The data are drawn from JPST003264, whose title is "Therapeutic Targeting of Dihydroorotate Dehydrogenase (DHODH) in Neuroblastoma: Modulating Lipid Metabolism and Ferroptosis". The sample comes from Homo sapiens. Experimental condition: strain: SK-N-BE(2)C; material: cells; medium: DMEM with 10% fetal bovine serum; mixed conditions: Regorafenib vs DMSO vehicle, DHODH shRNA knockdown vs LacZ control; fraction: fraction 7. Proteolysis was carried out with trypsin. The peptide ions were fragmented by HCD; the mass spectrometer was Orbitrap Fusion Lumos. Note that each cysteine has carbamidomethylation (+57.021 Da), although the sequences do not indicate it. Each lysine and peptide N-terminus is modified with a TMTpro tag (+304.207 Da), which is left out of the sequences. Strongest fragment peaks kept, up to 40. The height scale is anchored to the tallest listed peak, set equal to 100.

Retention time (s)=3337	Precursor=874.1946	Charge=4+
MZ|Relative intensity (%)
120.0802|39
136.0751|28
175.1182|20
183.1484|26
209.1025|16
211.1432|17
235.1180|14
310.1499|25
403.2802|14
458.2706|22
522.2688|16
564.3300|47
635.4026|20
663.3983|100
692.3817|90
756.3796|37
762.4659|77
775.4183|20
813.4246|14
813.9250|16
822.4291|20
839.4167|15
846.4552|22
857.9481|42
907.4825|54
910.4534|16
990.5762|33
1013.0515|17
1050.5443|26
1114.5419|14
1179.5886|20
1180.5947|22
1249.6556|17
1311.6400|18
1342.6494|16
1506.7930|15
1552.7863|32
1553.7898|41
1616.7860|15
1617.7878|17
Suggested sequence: TTGVVLDSGDGVTHAVPIYEGFAM[+15.9949]PHSIM[+15.9949]R (very likely, 90%)
PTMs: oxidation on M24 and oxidation on M29
Calculated monoisotopic mass: 3492.7342 Da
Precursor error: +4.3 ppm
Bonds covered: 12 of 29
Precursor neutral mass: 3492.749 Da
Identified fragments:
m/z 120.0802: imm F
m/z 136.0751: imm Y
m/z 175.1182: y1+
m/z 183.1484: int PI-CO
m/z 209.1025: int HA
m/z 211.1432: int PI
m/z 235.1180: int PH
m/z 310.1499: int THA
m/z 458.2706: y4-CH4SO+
m/z 522.2688: y4+
m/z 564.3300: b3+
m/z 635.4026: a4+
m/z 663.3983: b4+
m/z 692.3817: y6-CH4SO+
m/z 756.3796: y6+
m/z 762.4659: b5+
m/z 813.4246: b14-H2O++
m/z 813.9250: b14-H2O++ iso1
m/z 822.4291: b14++
m/z 839.4167: y7-CH4SO+
m/z 857.9481: b15++
m/z 907.4825: b16++
m/z 910.4534: y8-CH4SO+
m/z 990.5762: b7+
m/z 1114.5419: y20-NH3++
m/z 1249.6556: b10+
m/z 1506.7930: b13+
m/z 1616.7860: y14-CH4SO+
m/z 1617.7878: y14-CH4SO+ iso1